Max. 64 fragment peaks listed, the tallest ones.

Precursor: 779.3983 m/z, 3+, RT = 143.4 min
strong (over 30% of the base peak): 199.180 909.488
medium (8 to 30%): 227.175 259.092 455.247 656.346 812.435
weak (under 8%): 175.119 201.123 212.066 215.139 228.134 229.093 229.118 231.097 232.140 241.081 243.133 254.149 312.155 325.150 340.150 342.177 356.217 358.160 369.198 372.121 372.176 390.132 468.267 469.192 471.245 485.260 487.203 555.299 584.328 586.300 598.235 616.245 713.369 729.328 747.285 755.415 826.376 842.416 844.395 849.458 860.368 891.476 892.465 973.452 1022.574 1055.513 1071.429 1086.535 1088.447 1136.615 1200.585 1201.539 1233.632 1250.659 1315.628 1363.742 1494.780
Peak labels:
175.119,y1
232.140,y2
369.198,y3
468.267,y4
555.299,y5
656.346,y6
755.415,y7
812.435,y8
909.488,y9
455.247,y9++
1022.574,y10
1136.615,y11
1250.659,y12
1363.742,y13
1494.780,y14
1055.513,y19++
227.175,b2
356.217,b3
485.260,b4
584.328,b5
713.369,b6
842.416,b7
973.452,b8
1086.535,b9
1200.585,b10
891.476,y9-H2O
892.465,y9-NH3
1233.632,y12-NH3
199.180,a2
201.123,int. VT
215.139,int. IE-CO
228.134,int. LN
229.093,int. NN
229.118,int. EV
231.097,int. EE-CO
241.081,int. EE-H2O
243.133,int. IE
254.149,int. PGV
259.092,int. EE
340.150,int. EEV-H2O
342.177,int. LNN
358.160,int. EEV
372.121,int. EEM-H2O
372.176,int. IEE
390.132,int. EEM
471.245,int. IEEV
487.203,int. EEVE
Leading candidate: LIEEVEEMLNNLPGVTSVHGR
Certainty: 99%
Monoisotopic mass: 2335.1842 Da; Precursor mass error: -4.8 ppm; Intensity explained: 92%; Backbone bonds with an ion: 19 of 20; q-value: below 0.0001; Protein match: 26S proteasome non-ATPase regulatory subunit 13 (psmd13, A0A8C4I254); Protein's organism: Dicentrarchus labrax; Neutral mass: 2335.173 Da; Residues whose order the peaks leave open: none

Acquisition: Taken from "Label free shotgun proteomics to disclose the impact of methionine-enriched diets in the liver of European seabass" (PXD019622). This sample is of Dicentrarchus labrax origin. The peptides result from digestion with trypsin. The experiment used Q Exactive as its mass spectrometer.